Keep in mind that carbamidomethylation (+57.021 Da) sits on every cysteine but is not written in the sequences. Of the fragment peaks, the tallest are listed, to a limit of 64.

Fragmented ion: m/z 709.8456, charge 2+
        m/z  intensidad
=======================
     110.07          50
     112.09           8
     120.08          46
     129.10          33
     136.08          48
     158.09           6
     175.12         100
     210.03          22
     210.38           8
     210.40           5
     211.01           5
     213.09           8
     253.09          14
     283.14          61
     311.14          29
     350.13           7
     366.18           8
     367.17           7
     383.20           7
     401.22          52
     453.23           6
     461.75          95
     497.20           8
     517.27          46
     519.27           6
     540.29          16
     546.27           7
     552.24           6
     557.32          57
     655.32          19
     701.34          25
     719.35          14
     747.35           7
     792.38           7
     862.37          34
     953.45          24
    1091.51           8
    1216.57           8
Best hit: FYADLHDRPER
Estimated confidence: very strong, 99%
Chemical formula: C63H91N19O19
Theoretical neutral mass: 1417.6739 Da
Share of listed intensity explained: 78%
Bond coverage: 6 of 10
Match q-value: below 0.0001
Neutral mass: 1417.677 Da
Assigned peaks: 110.07 (imm H) | 112.09 (imm R-17) | 120.08 (imm F) | 136.08 (imm Y) | 158.09 (y1-17) | 175.12 (y1) | 253.09 (HD internal) | 283.14 (a2) | 311.14 (b2) | 350.13 (YAD internal) | 366.18 (DLH internal) | 383.20 (y3-18) | 401.22 (y3) | 453.23 (y7-17^2) | 461.75 (y7^2) | 497.20 (b4) | 540.29 (y4-17) | 546.27 (y9-17^2) | 557.32 (y4) | 655.32 (y5-17) | 701.34 (precursor-17^2) | 747.35 (b6) | 792.38 (y6-17) | 862.37 (b7)

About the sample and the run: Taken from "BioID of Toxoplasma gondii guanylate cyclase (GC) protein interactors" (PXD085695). Source organism: Toxoplasma gondii RH. Recorded for this sample: strain: RH; material: tachyzoites (purified from human foreskin fibroblasts); treatment: biotin 160 µM; time: 18 h; medium: D10 medium on human foreskin fibroblasts; extract: streptavidin pull-down of biotinylated proteins, on-bead trypsin digest. Enzymatic digestion was performed using trypsin. Acquired on Q Exactive.